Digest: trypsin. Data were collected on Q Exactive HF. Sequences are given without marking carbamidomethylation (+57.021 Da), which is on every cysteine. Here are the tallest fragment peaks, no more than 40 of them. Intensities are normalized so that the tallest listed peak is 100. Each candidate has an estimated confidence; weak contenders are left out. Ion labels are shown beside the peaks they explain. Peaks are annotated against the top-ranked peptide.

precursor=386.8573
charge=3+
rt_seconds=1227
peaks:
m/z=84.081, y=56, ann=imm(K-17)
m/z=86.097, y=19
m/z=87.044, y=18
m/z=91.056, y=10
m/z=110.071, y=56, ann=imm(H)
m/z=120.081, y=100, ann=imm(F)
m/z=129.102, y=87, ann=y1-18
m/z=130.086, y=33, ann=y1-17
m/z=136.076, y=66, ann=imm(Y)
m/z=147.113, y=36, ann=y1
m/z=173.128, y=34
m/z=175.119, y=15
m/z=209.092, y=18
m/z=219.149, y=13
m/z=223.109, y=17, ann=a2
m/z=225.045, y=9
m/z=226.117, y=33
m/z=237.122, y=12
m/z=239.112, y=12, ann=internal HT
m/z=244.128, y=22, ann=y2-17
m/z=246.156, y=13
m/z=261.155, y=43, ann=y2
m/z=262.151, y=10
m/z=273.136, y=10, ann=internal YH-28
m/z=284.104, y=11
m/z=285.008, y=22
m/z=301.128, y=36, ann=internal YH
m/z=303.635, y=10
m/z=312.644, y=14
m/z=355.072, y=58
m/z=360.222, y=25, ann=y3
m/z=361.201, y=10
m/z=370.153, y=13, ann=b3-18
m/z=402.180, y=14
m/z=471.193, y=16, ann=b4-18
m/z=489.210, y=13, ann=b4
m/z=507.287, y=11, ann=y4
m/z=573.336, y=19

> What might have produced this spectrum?
SYHTYFVNK (prob. 99%)

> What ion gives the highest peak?
Ion imm(F) is the peak at m/z 120.081: the immonium ion of phenylalanine.

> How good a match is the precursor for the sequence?
The computed m/z is 386.8575; the error is therefore -0.4 ppm.